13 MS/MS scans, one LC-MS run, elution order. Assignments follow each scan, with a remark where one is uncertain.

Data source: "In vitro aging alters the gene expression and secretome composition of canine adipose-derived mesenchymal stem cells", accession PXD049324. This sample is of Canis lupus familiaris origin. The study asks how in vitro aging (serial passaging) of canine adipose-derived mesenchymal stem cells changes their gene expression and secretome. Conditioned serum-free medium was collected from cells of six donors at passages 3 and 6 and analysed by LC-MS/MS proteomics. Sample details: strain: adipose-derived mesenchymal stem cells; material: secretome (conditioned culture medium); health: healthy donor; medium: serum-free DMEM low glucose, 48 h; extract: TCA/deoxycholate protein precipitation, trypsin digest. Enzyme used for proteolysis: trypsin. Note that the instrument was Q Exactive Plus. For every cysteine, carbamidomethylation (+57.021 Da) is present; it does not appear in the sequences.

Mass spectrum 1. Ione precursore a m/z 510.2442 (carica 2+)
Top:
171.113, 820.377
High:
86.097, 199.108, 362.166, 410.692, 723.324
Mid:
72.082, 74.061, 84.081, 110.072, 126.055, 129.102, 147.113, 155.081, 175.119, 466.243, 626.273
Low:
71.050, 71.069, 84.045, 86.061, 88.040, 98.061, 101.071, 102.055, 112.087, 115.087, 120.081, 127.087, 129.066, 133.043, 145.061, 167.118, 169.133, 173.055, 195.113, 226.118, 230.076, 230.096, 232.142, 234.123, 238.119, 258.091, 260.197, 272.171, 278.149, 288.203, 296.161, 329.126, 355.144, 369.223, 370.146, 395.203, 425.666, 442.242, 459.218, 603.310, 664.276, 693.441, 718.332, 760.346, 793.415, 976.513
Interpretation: TPPPCAYGR isolated at M+1 0.99
Molecular formula: C44H67N13O13S; Protein match: Latent transforming growth factor beta binding protein 4 (LTBP4, A0A8C0S9E3)
Identified fragments:
- a2, 171.113
- y7, 820.377
- y7++, 410.692
- y6, 723.324
- y6++, 362.166
- b2, 199.108
- y1, 175.119
- a1, 74.061
- y4, 466.243
- y5, 626.273
- internal PP, 195.113
- y8++, 459.218
- internal PC, 258.091
- immonium R-NH3, 112.087
- b3-H2O, 278.149
- immonium C(cam), 133.043
- y2, 232.142
- b3, 296.161
- internal PP-CO, 167.118
- internal PCA, 329.126
- y3, 395.203
- internal PPC, 355.144
- internal PC-CO, 230.096

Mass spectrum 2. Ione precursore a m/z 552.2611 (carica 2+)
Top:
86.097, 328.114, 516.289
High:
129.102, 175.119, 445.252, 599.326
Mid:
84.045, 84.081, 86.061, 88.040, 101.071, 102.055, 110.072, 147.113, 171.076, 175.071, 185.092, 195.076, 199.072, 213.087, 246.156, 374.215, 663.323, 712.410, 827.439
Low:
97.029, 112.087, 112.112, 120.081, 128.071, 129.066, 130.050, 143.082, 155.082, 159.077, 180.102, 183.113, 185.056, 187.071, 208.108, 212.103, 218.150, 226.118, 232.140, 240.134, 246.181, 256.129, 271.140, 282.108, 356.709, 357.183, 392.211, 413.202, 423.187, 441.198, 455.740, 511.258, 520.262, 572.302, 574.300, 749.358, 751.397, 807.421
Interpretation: [Delta:H(2)C(2)]-EGDLM[Oxidation]AAQAR 0.85
Precursor mass error: -0.1 ppm; Protein match: Prelamin-A/C (LMNA, A0A8C0TCD0)
Identified fragments:
- b3, 328.114
- immonium L/I, 86.097
- y5, 516.289
- y6-CH4SO, 599.326
- y4, 445.252
- y1, 175.119
- a2, 185.092
- immonium E-H2O, 84.045
- y6, 663.323
- immonium Q, 101.071
- b2-H2O, 195.076
- b2, 213.087
- y7-CH4SO, 712.410
- y3, 374.215
- immonium E, 102.055
- y2, 246.156
- y8-CH4SO, 827.439
- immonium D, 88.040
- a4, 413.202
- b4-H2O, 423.187
- parent-CH4SO++, 520.262
- b4, 441.198
- immonium R-NH3, 112.087
- a1, 128.071
- internal AA, 143.082
- internal AAQ, 271.140

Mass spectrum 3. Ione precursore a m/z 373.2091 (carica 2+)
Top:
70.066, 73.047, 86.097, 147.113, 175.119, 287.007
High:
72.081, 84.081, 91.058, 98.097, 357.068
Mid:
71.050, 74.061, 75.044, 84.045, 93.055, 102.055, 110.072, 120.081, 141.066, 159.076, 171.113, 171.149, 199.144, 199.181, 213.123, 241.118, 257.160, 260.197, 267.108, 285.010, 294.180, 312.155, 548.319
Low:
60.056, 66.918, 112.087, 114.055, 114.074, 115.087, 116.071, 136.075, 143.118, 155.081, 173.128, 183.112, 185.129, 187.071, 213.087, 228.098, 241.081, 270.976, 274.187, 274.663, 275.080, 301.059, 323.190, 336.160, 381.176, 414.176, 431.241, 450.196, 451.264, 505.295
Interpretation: not identified

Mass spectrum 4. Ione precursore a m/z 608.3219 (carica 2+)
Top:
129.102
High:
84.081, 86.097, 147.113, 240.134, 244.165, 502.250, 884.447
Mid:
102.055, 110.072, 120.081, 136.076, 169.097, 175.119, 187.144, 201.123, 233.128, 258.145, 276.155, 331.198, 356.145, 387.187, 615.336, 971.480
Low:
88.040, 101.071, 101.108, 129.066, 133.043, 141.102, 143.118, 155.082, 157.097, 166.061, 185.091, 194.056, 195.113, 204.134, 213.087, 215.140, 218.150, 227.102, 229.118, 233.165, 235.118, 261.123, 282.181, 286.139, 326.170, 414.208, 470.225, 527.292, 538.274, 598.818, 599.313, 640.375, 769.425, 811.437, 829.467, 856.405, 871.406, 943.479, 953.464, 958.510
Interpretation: RAGELLEDSPK isolated at M+1 0.95
Molecular formula: C51H87N15O19
Identified fragments:
- y1-H2O, 129.102
- immonium L/I, 86.097
- immonium K-NH3, 84.081
- y2, 244.165
- b8, 884.447
- y1, 147.113
- b9, 971.480
- y3, 331.198
- immonium E, 102.055
- b6, 640.375
- parent-NH3++, 599.313
- b7, 769.425
- immonium K, 101.108
- parent-H2O++, 598.818
- b5, 527.292
- a9, 943.479
- b9-H2O, 953.464
- immonium D, 88.040
- b4, 414.208

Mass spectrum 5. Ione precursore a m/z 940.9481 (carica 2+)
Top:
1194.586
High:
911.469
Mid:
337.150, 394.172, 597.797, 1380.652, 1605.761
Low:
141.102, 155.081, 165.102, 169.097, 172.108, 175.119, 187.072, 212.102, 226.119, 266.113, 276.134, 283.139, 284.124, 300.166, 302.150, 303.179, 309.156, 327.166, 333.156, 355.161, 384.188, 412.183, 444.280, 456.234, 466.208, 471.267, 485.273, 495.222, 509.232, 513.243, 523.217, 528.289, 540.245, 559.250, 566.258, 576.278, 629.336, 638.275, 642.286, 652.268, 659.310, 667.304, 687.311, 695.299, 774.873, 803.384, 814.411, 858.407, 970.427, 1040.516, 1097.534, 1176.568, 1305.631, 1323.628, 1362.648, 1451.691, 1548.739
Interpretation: FQGPAGEPGEPGQTGPAGAR 0.99
Molecular formula: C80H121N25O28; Precursor mass error: +0.2 ppm; Protein match: Collagen alpha-2(I) chain (COL1A2, O46392)
Identified fragments:
- y13, 1194.586
- y10, 911.469
- y15, 1380.652
- y13++, 597.797
- y18, 1605.761
- internal PAGE, 355.161
- internal EPGQ, 412.183
- internal GPA, 226.119
- y6, 528.289
- internal GEP-H2O, 266.113
- b2, 276.134
- y14, 1323.628
- internal GEP, 284.124
- internal GP, 155.081
- y7, 629.336
- b7, 687.311
- y12, 1097.534
- internal QGP, 283.139
- internal PGQT, 384.188
- y1, 175.119
- y5, 471.267
- internal PA, 169.097
- y18++, 803.384
- y17++, 774.873
- y17, 1548.739
- y10++, 456.234
- b3, 333.156
- y16, 1451.691
- b10, 970.427
- y3, 303.179
- y11, 1040.516
- y13-H2O, 1176.568
- internal GE, 187.072
- internal TGPA, 327.166
- y9, 814.411
- y19-H2O++, 858.407
- internal PA-CO, 141.102
- internal PGEPGQ, 566.258
- y15-H2O, 1362.648
- internal PAGEPG, 509.232

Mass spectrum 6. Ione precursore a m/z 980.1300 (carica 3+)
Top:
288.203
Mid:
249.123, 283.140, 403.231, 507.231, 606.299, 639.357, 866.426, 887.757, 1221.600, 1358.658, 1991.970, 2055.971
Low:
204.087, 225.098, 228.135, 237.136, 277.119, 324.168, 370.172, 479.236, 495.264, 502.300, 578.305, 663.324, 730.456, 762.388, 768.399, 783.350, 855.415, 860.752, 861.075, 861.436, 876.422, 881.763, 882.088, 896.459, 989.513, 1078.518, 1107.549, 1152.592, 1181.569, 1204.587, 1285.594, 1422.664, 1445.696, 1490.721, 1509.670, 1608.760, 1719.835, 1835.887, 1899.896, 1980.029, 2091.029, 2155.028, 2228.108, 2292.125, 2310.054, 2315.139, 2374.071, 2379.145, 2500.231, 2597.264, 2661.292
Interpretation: FEPGQSHVGVVQYSHNQM[Oxidation]QEHVDLR isolated at M+1 0.99
Molecular formula: C126H189N39O41S; Protein match: Collagen alpha-1(VI) chain (COL6A1, A0A8C0Z1U8)
Identified fragments:
- y2, 288.203
- a2, 249.123
- internal PGQ, 283.140
- internal PGQSH, 507.231
- internal PGQSHV, 606.299
- y23+++, 887.757
- y17-CH4SO, 1991.970
- y10-CH4SO, 1221.600
- y5, 639.357
- y17, 2055.971
- y11-CH4SO, 1358.658
- y3, 403.231
- b2, 277.119
- y10, 1285.594
- y18-CH4SO, 2091.029
- y7, 896.459
- y9-CH4SO, 1107.549
- internal PGQS, 370.172
- y15-CH4SO, 1835.887
- y13-CH4SO, 1608.760
- y6, 768.399
- y23-CH4SO, 2597.264
- y12-CH4SO, 1445.696
- internal SH, 225.098
- y20-CH4SO, 2315.139
- y19-CH4SO, 2228.108
- y12, 1509.670
- y18, 2155.028
- y19, 2292.125
- y4, 502.300
- y20, 2379.145
- b7, 783.350
- y15, 1899.896
- y23, 2661.292
- internal HV, 237.136
- internal VQ, 228.135
- internal SHV, 324.168
- y11, 1422.664
- y20-NH3++, 1181.569

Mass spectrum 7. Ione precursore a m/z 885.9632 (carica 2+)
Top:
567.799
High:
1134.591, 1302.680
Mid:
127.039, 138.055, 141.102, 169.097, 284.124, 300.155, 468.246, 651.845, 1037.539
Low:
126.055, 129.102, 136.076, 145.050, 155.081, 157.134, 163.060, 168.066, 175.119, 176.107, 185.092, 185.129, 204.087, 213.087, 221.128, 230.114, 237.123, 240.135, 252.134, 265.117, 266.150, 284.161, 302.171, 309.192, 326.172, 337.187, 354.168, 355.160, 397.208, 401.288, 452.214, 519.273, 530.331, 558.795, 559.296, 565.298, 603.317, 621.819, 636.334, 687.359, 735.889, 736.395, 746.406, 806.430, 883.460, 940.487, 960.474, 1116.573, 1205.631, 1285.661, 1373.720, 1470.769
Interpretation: ALDPAPAPPGHSEELLR isolated at M+1 0.99
Molecular formula: C78H124N22O25; Protein match: EMILIN-1 (EMILIN1, A0A8C0MHZ2)
Identified fragments:
- y10++, 567.799
- y10, 1134.591
- y12, 1302.680
- internal PA, 169.097
- y9, 1037.539
- y12++, 651.845
- internal PA-CO, 141.102
- b5, 468.246
- b3, 300.155
- internal DPA, 284.124
- internal PAPA, 337.187
- y1, 175.119
- y9++, 519.273
- b4, 397.208
- b2, 185.129
- y14++ iso1, 736.395
- internal PAP, 266.150
- a2, 157.134
- y14++, 735.889
- y11, 1205.631
- internal DP, 213.087
- internal LDP, 326.172
- y8, 940.487
- y13, 1373.720
- y6, 746.406
- internal APA, 240.135
- y11++, 603.317
- y14, 1470.769
- y13++, 687.359
- b7, 636.334
- internal DP-CO, 185.092
- internal PG, 155.081
- y10-H2O++ iso1, 559.296
- y10-H2O, 1116.573
- y10-H2O++, 558.795
- y7, 883.460
- y4, 530.331
- y3, 401.288
- internal PPG, 252.134
- b6, 565.298
- y12-NH3, 1285.661

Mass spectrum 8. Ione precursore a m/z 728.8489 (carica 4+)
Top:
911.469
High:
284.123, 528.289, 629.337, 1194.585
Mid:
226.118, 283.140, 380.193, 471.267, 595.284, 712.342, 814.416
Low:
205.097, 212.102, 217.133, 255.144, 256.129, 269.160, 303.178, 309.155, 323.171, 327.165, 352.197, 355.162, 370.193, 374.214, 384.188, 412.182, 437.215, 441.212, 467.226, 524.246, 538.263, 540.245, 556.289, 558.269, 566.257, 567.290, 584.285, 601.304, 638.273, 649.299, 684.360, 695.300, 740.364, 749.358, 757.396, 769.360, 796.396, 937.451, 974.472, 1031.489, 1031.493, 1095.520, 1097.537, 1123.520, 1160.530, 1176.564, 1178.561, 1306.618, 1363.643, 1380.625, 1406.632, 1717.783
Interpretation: GPPGASGAPGPQGFQGPAGEPGEPGQTGPAGAR isolated at M+1 0.99
Molecular formula: C124H187N39O43; Protein match: Collagen alpha-2(I) chain (COL1A2, O46392)
Identified fragments:
- y10, 911.469
- y7, 629.337
- y13, 1194.585
- y6, 528.289
- internal GEP, 284.123
- b8, 595.284
- internal GPQ, 283.140
- y9, 814.416
- y5, 471.267
- b5, 380.193
- internal PQ, 226.118
- internal PAGE, 355.162
- b10, 749.358
- y8, 757.396
- internal TGP, 256.129
- b4, 309.155
- b12, 974.472
- b7, 524.246
- internal EPGQ, 412.182
- b15, 1306.618
- internal PGQT, 384.188
- y3, 303.178
- b14, 1178.561
- internal PGPQG, 437.215
- y12, 1097.537
- b6, 467.226
- internal PGPQGF, 584.285
- a8, 567.290
- internal PPGA, 323.171
- internal PGEPGQ, 566.257
- internal PGQTGP, 538.263
- b16, 1363.643
- b13, 1031.489
- internal PGQTG, 441.212
- y4, 374.214
- y8-H2O++, 370.193
- a5, 352.197
- y13-H2O, 1176.564
- y8-NH3, 740.364
- b20, 1717.783
- internal PQGFQ, 558.269
- internal TGPA, 327.165
- internal GF, 205.097

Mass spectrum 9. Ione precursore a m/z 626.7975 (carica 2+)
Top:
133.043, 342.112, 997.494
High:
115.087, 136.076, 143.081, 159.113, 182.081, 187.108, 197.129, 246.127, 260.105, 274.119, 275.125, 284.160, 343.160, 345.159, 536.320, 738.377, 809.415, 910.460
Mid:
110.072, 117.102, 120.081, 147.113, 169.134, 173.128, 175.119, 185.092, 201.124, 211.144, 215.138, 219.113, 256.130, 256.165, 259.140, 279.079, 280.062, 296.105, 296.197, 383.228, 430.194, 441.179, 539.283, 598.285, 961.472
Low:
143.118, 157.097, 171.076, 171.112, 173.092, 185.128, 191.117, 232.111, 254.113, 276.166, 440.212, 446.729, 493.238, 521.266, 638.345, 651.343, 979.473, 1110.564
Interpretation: SVSPSASPVVCY 0.80
Identified fragments:
- immonium C(cam), 133.043
- y2, 342.112
- a2, 159.113
- immonium Y, 136.076
- y1, 182.081
- b2, 187.108
- internal VSP, 284.160
- internal SPSA, 343.160
- internal PVV, 296.197
- b3-H2O, 256.130
- internal SPVV, 383.228
- internal PSASPV, 539.283
- b7-H2O, 598.285
- y3, 441.179
- b5-H2O, 440.212

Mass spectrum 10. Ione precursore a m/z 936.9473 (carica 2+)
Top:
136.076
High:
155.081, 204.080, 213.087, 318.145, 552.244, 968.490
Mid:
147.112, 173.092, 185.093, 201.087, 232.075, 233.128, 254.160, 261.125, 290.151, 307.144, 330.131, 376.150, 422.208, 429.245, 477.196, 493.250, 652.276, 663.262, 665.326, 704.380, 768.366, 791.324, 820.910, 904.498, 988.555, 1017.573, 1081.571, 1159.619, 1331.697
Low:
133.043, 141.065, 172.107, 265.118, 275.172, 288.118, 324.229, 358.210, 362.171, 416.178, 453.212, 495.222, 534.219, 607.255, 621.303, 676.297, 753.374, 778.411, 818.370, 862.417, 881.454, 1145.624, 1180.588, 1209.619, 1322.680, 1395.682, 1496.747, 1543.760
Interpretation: DPYTGEQISLFQAM[Oxidation]QK isolated at M+1 0.99
Molecular formula: C82H126N20O28S
Identified fragments:
- immonium Y, 136.076
- b2, 213.087
- y8, 968.490
- b3, 376.150
- a2, 185.093
- y4, 493.250
- y3, 422.208
- b4, 477.196
- y1, 147.112
- y12-CH4SO, 1331.697
- b7, 791.324
- y6, 768.366
- b6, 663.262
- y9-CH4SO, 1017.573
- y4-CH4SO, 429.245
- y9, 1081.571
- internal TGEQ, 416.178
- y12, 1395.682
- y13, 1496.747
- b5, 534.219
- y5, 621.303
- y10, 1209.619
- y3-CH4SO, 358.210
- internal TGE, 288.118
- internal PYTGEQ, 676.297
- internal PYT, 362.171
- y10-CH4SO, 1145.624
- y7, 881.454
- y2, 275.172

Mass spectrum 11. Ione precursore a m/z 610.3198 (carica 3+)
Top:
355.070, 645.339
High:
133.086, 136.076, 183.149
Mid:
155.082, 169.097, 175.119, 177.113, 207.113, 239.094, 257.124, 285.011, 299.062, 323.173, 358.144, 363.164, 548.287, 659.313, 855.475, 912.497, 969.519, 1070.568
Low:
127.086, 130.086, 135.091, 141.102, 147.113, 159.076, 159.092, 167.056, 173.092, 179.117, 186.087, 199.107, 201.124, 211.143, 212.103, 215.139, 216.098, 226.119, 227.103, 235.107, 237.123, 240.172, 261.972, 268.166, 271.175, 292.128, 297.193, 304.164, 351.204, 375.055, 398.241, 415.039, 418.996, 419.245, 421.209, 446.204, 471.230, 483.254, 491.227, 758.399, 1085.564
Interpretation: YAQGAPAVTGGPIPEMLR isolated at M+1 0.99
Molecular formula: C81H130N22O24S
Identified fragments:
- y5, 645.339
- immonium Y, 136.076
- y7, 855.475
- y9, 969.519
- y1, 175.119
- y10, 1070.568
- a2, 207.113
- b7, 659.313
- y8, 912.497
- b3, 363.164
- internal AQG, 257.124
- y5++, 323.173
- internal PEM, 358.144
- y4, 548.287
- y3, 419.245
- internal TGG, 216.098
- internal PAV, 268.166
- b5, 491.227
- internal GGP, 212.103
- b2, 235.107
- internal GAP, 226.119
- internal IPEM, 471.230
- y2-NH3, 271.175
- internal PAVTGG, 483.254

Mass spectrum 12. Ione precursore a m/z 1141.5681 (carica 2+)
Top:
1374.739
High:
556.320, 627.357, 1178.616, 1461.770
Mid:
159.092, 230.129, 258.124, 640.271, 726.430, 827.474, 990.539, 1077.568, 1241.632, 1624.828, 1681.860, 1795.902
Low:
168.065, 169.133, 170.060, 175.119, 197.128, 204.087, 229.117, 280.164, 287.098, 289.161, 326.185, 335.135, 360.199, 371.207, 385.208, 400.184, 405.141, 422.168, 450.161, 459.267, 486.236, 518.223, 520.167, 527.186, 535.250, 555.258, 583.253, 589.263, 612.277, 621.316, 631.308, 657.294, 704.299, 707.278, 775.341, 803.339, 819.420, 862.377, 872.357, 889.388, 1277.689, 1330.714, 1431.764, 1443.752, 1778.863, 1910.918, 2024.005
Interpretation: WALDNGYSPVTSYTVAPVANR isolated at M+1 0.99
Molecular formula: C103H153N27O32
Identified fragments:
- y13, 1374.739
- y14, 1461.770
- y5, 556.320
- y6, 627.357
- y11, 1178.616
- b2, 258.124
- y10, 1077.568
- y8, 827.474
- y16, 1681.860
- y15, 1624.828
- y9, 990.539
- b6-NH3, 640.271
- immonium W, 159.092
- a2, 230.129
- y17, 1795.902
- y7, 726.430
- y1, 175.119
- y18, 1910.918
- y3, 360.199
- b4, 486.236
- y2, 289.161
- internal DNG, 287.098
- y12, 1277.689
- internal NGY, 335.135
- b3, 371.207
- b5-NH3, 583.253
- b7-NH3, 803.339
- internal PV, 197.128
- internal NGYS, 422.168
- internal PV-CO, 169.133
- y4, 459.267
- internal SPVT, 385.208
- y19, 2024.005
- b8-H2O, 889.388
- internal LDNG, 400.184
- y17-NH3, 1778.863
- internal DNGY, 450.161
- b6, 657.294
- y14-H2O, 1443.752
- internal LD, 229.117

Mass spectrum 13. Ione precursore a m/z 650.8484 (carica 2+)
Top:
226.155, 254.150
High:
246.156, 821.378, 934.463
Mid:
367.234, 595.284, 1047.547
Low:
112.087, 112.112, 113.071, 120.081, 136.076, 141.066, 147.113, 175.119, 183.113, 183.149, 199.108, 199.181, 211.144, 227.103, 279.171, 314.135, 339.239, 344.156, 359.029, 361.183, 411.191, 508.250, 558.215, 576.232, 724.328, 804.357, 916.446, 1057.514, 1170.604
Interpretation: [Delta:H(2)C(2)]-NLILPESFDAR 0.90
Precursor mass error: -0.0 ppm
Identified fragments:
- b2, 254.150
- a2, 226.155
- y7, 821.378
- y2, 246.156
- y8, 934.463
- y9, 1047.547
- b3, 367.234
- y5, 595.284
- a3, 339.239
- y1, 175.119
- a1, 113.071
- y7++, 411.191
- immonium F, 120.081
- b1, 141.066
- y6, 724.328
- internal PE, 227.103
- y7-NH3, 804.357
- internal PESFD, 576.232
- internal PES, 314.135
- y8-H2O, 916.446
- internal PE-CO, 199.108
- immonium R-NH3, 112.087
- y3-NH3, 344.156
- internal LP, 211.144
- y4, 508.250
- y3, 361.183
- internal LP-CO, 183.149